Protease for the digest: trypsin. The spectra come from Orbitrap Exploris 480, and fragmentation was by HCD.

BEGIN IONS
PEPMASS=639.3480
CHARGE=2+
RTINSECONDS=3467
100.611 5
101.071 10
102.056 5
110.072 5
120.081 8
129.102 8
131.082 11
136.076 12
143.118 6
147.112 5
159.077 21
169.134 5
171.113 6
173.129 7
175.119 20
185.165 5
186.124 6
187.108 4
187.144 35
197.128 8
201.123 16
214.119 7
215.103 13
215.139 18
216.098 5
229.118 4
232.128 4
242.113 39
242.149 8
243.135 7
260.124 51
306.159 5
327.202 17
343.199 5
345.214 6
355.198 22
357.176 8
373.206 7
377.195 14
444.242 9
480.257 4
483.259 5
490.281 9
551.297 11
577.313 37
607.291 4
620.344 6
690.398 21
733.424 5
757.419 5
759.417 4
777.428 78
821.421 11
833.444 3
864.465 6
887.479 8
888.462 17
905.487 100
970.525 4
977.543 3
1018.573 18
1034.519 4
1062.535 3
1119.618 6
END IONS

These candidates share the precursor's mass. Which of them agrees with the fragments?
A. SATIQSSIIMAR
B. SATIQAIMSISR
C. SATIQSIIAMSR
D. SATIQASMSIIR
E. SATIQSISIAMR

Candidate E. The number of matched b and y ions is 11 for A, 8 for B, 10 for C, 8 for D and 13 for E.

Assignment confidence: 99%
Fragment assignments: 101.071: imm(Q), 131.082: a2, 159.077: b2, 173.129: internal SI-CO, 175.119: y1, 187.144: internal TI-CO, 197.128: internal TI-H2O, 201.123: internal SI, 215.139: internal TI, 216.098: internal QS, 232.128: a3, 242.113: b3-H2O, 242.149: internal IQ, 260.124: b3, 306.159: y2, 343.199: internal TIQ, 345.214: a4, 355.198: b4-H2O, 373.206: b4, 377.195: y3, 444.242: y8-H2O^2, 483.259: b5-H2O, 490.281: y4, 577.313: y5, 690.398: y6, 759.417: y7-H2O, 777.428: y7, 887.479: y8-H2O, 888.462: y8-NH3, 905.487: y8, 1018.573: y9, 1119.618: y10